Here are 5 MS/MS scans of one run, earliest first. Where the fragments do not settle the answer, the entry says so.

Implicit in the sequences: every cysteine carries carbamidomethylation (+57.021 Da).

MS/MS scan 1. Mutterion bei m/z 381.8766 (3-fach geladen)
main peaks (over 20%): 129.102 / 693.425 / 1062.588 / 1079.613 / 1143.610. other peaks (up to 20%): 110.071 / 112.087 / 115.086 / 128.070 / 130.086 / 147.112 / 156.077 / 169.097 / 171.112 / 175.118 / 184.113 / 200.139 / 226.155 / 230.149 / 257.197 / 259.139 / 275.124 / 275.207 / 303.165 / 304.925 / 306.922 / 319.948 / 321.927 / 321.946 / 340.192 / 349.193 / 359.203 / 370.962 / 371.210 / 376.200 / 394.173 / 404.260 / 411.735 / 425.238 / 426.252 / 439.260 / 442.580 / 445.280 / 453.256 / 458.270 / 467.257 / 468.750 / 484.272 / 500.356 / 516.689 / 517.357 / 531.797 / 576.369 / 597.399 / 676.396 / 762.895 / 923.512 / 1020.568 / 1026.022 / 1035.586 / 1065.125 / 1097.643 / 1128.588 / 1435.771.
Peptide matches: unknown

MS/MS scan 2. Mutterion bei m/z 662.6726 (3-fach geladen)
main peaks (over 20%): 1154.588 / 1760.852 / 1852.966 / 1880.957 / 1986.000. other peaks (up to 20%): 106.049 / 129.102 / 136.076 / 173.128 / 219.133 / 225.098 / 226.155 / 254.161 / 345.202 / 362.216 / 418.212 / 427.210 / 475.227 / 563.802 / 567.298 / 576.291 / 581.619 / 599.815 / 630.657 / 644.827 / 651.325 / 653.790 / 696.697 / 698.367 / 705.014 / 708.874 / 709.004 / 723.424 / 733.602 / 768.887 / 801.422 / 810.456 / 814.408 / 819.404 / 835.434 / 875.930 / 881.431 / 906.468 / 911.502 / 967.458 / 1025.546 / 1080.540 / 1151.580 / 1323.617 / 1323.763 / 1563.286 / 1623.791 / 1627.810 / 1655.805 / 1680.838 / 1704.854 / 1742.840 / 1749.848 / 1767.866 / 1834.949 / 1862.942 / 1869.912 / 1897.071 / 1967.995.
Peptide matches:
1. PKHSSQTSNLAHKTYSLS - very strong, 99%
Annotated peaks: 106.049 (y_1+); 219.133 (y_2+); 698.367 (y_6+); 835.434 (y_7+); 418.212 (y_7++); 906.468 (y_8+); 567.298 (y_10++); 768.887 (y_14++); 1623.791 (y_15+); 1760.852 (y_16+); 226.155 (b_2+); 427.210 (b_8++); 967.458 (b_9+); 1080.540 (b_10+); 1151.580 (b_11+); 576.291 (b_11++); 644.827 (b_12++); 708.874 (b_13++); 1680.838 (b_15+); 1767.866 (b_16+); 1880.957 (b_17+); 1742.840 (y_16-H2O+); 345.202 (b_3-H2O+); 475.227 (b_9-H2O++); 1749.848 (b_16-H2O+); 875.930 (b_16-NH3++); 1862.942 (b_17-H2O+); 1852.966 (a_17+); 1986.000 (precursor+); 225.098 (internal-HS); 136.076 (Y immonium)

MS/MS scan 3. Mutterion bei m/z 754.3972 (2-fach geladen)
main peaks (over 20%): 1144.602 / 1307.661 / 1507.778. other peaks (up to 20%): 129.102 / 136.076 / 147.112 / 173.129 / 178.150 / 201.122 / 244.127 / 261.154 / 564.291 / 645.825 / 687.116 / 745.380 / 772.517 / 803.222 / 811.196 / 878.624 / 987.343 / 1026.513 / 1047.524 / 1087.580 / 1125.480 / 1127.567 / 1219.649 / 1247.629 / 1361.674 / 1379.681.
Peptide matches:
1. SLYGPGTNRTTVNK - strong, 90%
Annotated peaks: 147.112 (y_1+); 261.154 (y_2+); 1087.580 (y_10+); 1144.602 (y_11+); 1307.661 (y_12+); 201.122 (b_2+); 1047.524 (b_10+); 1247.629 (b_12+); 1361.674 (b_13+); 129.102 (y_1-H2O+); 244.127 (y_2-NH3+); 1127.567 (y_11-NH3+); 564.291 (y_11-NH3++); 645.825 (y_12-NH3++); 173.129 (a_2+); 1507.778 (precursor+); 136.076 (Y immonium)

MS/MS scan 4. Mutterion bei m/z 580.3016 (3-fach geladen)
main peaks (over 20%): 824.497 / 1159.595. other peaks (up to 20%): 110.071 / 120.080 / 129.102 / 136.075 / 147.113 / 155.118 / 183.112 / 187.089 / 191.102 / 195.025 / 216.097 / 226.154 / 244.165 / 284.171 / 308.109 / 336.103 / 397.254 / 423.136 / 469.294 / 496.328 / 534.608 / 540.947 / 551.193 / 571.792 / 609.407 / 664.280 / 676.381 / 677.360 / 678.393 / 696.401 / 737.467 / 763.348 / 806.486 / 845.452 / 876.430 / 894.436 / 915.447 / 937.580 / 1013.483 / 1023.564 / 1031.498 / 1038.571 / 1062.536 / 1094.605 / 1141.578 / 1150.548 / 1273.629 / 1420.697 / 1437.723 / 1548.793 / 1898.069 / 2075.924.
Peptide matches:
1. [+42.0106]-SSGNAKIGHPAPNFKAT - strong, 90%
Annotated peaks: 191.102 (y_2+); 677.360 (y_6+); 845.452 (y_8+); 676.381 (y_13++); 894.436 (b_9+); 1062.536 (b_11+); 1159.595 (b_12+); 1273.629 (b_13+); 1420.697 (b_14+); 1548.793 (b_15+); 876.430 (b_9-H2O+); 1141.578 (b_12-H2O+); 571.792 (b_12-NH3++); 110.071 (H immonium); 120.080 (F immonium)

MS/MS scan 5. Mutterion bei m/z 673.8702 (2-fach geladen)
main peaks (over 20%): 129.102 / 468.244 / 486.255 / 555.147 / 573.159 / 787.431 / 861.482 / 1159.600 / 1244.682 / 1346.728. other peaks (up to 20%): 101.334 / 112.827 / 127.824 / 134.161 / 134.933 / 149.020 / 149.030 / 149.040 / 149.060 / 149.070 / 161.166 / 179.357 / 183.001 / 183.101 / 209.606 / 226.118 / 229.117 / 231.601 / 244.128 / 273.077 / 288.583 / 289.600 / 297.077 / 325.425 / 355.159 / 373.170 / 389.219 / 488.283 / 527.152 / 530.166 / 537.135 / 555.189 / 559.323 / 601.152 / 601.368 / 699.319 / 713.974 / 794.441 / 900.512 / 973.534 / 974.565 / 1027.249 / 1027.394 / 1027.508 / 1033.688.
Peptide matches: unknown

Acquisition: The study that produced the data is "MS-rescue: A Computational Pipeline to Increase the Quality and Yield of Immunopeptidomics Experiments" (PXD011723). The sample under study is from Homo sapiens. Detergent lysis, W6/32 anti-HLA class I immunoprecipitation, acid elution, reversed-phase prefractionation pooled into two fractions (odd/even), nano-UPLC-MS/MS on Orbitrap Fusion Lumos, unspecific cleavage, label-free. Protease: none. Spectrometer: Orbitrap Fusion Lumos.